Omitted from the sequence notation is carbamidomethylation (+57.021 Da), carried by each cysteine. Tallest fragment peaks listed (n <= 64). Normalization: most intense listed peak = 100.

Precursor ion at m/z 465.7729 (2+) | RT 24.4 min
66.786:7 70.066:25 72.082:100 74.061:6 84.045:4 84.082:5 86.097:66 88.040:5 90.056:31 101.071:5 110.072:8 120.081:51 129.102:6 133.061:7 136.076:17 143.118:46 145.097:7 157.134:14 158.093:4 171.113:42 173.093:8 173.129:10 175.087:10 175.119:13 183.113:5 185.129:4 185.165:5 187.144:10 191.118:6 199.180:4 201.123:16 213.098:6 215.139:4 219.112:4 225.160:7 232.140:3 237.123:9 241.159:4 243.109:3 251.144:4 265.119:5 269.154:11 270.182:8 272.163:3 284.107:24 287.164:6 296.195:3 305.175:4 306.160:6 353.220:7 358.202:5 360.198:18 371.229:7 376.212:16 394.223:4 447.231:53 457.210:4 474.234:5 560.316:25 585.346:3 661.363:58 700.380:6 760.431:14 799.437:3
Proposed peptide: GLVTLSGAGR [99%]
Mods: none
Chemical formula: C39H71N13O13
Bond coverage: 7 of 9
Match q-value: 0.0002
Protein: Lipoprotein (MXAN_2793, Q1D8L3)
Location: 136-145
Precursor neutral mass: 929.531 Da
Order not shown by the fragments: G1-L2, G7-A8
Assigned peaks: imm V = 72.082 | imm L/I = 86.097 | y7 = 661.363 | y5 = 447.231 | a2 = 143.118 | b2 = 171.113 | y6 = 560.316 | y4 = 360.198 | internal VT = 201.123 | y8 = 760.431 | y1 = 175.119 | internal VT-CO = 173.129 | internal TL-CO = 187.144 | b3 = 270.182 | b4-H2O = 353.220 | b4 = 371.229 | imm T = 74.061 | internal VT-H2O = 183.113 | internal TL = 215.139 | y1-NH3 = 158.093 | y2 = 232.140

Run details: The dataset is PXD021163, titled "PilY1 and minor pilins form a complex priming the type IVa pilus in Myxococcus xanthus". The origin of the sample is Myxococcus xanthus DK 1622. Sample conditions: strain: DK1622 derivative. Peptides were produced with trypsin as the protease. For these measurements the instrument was Q Exactive.